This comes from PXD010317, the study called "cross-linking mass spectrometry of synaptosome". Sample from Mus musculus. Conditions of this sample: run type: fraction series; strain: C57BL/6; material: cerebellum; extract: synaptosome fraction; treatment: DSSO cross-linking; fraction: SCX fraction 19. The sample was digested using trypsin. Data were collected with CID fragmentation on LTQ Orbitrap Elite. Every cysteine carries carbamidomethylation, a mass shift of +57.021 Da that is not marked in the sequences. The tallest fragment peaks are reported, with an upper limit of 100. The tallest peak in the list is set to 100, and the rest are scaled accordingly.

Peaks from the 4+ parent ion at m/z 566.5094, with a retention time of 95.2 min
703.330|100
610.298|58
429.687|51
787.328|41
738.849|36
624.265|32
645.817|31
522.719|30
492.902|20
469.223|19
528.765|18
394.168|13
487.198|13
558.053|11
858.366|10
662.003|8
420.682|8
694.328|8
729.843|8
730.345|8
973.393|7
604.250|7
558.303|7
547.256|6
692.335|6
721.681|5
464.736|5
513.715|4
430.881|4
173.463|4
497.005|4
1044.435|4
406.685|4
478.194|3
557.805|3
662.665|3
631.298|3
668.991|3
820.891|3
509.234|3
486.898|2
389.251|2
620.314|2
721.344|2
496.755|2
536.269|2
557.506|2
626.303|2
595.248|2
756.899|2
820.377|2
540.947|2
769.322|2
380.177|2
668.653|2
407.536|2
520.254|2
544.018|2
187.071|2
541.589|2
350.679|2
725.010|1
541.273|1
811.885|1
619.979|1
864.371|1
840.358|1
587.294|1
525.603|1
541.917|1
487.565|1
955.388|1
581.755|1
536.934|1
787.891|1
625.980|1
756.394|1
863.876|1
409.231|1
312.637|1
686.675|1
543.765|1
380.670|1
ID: HLEEDYADAYQDLYQPHR (prob. 0.99)
PTMs: none
Molecular formula: C100H139N27O34
Theoretical neutral mass: 2261.9978 Da
Bond coverage: 11 of 17
Protein: Voltage-dependent L-type calcium channel subunit beta-3 (Cacnb3, P54285)
Position in protein: 424-441
Stretches of unproven order: H1-E4, D12-L13, P16-R18
Labelled peaks: 409.231 is y3, 350.679 is y5^2, 464.736 is y7^2, 528.765 is y8^2, 610.298 is y9^2, 645.817 is y10^2, 430.881 is y10^3, 703.330 is y11^2, 469.223 is y11^3, 738.849 is y12^2, 492.902 is y12^3, 820.377 is y13^2, 547.256 is y13^3, 509.234 is b4, 624.265 is b5, 312.637 is b5^2, 787.328 is b6, 394.168 is b6^2, 858.366 is b7, 429.687 is b7^2, 973.393 is b8, 487.198 is b8^2, 1044.435 is b9, 522.719 is b9^2, 604.250 is b10^2, 863.876 is b14^2, 694.328 is y11-H2O^2, 729.843 is y12-H2O^2, 769.322 is b6-H2O, 840.358 is b7-H2O, 420.682 is b7-H2O^2, 955.388 is b8-H2O, 478.194 is b8-H2O^2, 513.715 is b9-H2O^2, 595.248 is b10-H2O^2, 187.071 is int(AD), 730.345 is y12-H2O^2 M+1, 864.371 is b14^2 M+1